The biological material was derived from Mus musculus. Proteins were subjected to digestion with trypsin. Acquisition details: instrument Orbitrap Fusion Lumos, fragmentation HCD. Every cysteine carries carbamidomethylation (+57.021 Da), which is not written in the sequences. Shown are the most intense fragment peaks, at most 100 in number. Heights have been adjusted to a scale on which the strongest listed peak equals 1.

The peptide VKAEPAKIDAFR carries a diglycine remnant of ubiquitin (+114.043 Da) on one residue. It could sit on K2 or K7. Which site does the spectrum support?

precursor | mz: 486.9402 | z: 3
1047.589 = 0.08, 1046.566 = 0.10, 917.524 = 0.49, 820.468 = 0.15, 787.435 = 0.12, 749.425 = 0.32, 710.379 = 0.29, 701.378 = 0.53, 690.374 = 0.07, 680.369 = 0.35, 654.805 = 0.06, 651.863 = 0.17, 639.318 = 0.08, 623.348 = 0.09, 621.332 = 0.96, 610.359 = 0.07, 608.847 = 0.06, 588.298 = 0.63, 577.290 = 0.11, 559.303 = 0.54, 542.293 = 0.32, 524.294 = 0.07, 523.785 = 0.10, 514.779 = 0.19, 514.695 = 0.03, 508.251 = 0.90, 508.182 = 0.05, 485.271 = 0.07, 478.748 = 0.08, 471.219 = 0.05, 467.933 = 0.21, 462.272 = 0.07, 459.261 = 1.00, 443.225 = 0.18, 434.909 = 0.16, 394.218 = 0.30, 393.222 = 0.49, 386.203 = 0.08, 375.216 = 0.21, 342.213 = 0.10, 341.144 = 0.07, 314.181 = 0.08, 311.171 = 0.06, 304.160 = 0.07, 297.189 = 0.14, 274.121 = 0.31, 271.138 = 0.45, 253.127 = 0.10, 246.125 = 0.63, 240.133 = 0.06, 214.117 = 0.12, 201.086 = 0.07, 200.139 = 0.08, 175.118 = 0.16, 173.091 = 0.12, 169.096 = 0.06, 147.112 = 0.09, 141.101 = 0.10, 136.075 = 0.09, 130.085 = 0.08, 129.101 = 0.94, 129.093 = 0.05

The modification sits at K2, so the peptide is VK[GG]AEPAKIDAFR. What is seen for y8^2+ at 459.261, y10^2+ at 559.303 and y8 at 917.524 fits K2 and does not fit K7.

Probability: 99%
Fragment assignments: internal PA-CO at 141.101, internal PA at 169.096, internal AE-CO at 173.091, y1 at 175.118, internal AK at 200.139, internal AE at 201.086, internal PAK at 297.189, y5^2+ at 311.171, internal K[GG]A at 314.181, b2 at 342.213, y6^2+ at 375.216, y3 at 393.222, internal K[GG]AE at 443.225, y8^2+ at 459.261, y4 at 508.251, y9-H2O^2+ at 514.779, y9^2+ at 523.785, b4 at 542.293, y10^2+ at 559.303, y5 at 621.332, y11^2+ at 680.369, b6 at 710.379, y6 at 749.425, y7 at 820.468, y8 at 917.524, y9 at 1046.566